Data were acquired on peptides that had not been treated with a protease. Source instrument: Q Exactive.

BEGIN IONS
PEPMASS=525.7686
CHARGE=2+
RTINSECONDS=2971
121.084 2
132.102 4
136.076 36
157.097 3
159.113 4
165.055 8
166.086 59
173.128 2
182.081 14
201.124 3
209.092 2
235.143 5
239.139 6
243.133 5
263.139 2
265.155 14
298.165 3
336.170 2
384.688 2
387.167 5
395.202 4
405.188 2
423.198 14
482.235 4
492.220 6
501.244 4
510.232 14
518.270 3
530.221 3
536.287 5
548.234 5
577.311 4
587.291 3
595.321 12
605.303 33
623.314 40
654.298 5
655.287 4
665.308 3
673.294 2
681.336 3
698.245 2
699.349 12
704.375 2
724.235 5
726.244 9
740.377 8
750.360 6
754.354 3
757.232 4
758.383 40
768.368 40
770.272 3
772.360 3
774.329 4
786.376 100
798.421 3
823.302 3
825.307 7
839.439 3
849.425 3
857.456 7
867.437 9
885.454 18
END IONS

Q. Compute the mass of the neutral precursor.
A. (m/z − 1.00728) × 2 = 1049.523 Da.

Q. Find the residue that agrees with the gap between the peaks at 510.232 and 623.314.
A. Peak-to-peak difference 113.082; matches leucine or isoleucine (L/I), residue mass 113.084.

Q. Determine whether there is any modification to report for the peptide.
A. None.

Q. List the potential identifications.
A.
1. SPTHSLYVF (0.99)

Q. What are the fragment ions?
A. 166.086 (y1+ +F); 265.155 (y2+ +V); 423.198 (b4+); 510.232 (b5+ +S); 623.314 (b6+ +L); 786.376 (b7+ +Y); 405.188 (b4-H2O+); 492.220 (b5-H2O+); 605.303 (b6-H2O+); 768.368 (b7-H2O+); 384.688 (b7-H2O++); 867.437 (b8-H2O+); 157.097 (a2+); 395.202 (a4+); 482.235 (a5+); 595.321 (a6+); 758.383 (a7+); 173.128 (int SL-CO); 201.124 (int SL); 235.143 (int YV-CO); 263.139 (int YV); 501.244 (int HSLY); 699.349 (int PTHSLY); 136.076 (immonium Y)

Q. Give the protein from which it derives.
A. Dedicator of cytokinesis protein 2 (DOCK2, Q92608), residues 218 to 226.

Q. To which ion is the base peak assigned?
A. It is b7+ at m/z 786.376: the first 7 residues (SPTHSLY), charge 1+.

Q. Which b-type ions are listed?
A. b4, b5, b6 and b7.